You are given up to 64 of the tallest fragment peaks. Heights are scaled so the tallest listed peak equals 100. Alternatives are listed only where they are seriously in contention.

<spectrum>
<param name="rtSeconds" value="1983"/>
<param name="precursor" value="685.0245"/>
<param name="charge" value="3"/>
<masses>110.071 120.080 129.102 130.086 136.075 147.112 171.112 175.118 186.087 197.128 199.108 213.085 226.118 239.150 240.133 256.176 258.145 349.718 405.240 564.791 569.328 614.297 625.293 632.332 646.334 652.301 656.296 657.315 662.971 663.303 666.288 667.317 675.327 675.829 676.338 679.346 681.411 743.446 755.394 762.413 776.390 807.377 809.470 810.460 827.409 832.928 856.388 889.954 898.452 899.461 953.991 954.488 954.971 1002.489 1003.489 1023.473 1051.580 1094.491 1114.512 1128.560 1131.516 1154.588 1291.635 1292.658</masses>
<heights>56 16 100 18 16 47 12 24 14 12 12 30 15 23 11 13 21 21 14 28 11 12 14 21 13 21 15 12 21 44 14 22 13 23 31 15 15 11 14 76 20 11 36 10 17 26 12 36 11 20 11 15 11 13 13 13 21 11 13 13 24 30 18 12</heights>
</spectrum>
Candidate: VRPITNQIECHPYLNQK, very high, 99%
Modifications: none
Chemical formula: C90H145N27O26S
Monoisotopic mass: 2052.0575 Da
Precursor error: -2.8 ppm
Bonds covered: 11 of 16
Observed mass: 2052.052 Da
Stretches of unproven order: V1-R2, P3-N6, P12-Y13
Marked peaks:
- imm. H, 110.071
- b2-NH3^2, 120.080
- y1-H2O, 129.102
- y1-NH3, 130.086
- imm. Y, 136.075
- y1, 147.112
- b2-NH3, 239.150
- b2, 256.176
- y2-NH3, 258.145
- b7^2, 405.240
- y10-NH3^2, 614.297
- b11^2, 646.334
- parent-NH3^3, 679.346
- b6, 681.411
- y6, 762.413
- b13^2, 776.390
- b7, 809.470
- b14^2, 832.928
- b15^2, 889.954
- y7, 899.461
- b16^2, 953.991
- b16^2 M+1, 954.488
- y8, 1002.489
- y8 M+1, 1003.489
- b9, 1051.580
- y9-NH3, 1114.512
- y9, 1131.516
- b10, 1154.588
- b11, 1291.635

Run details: Organisms in this study: Homo sapiens and Mus musculus. The proteins were cleaved with trypsin. Fragmentation was done with HCD.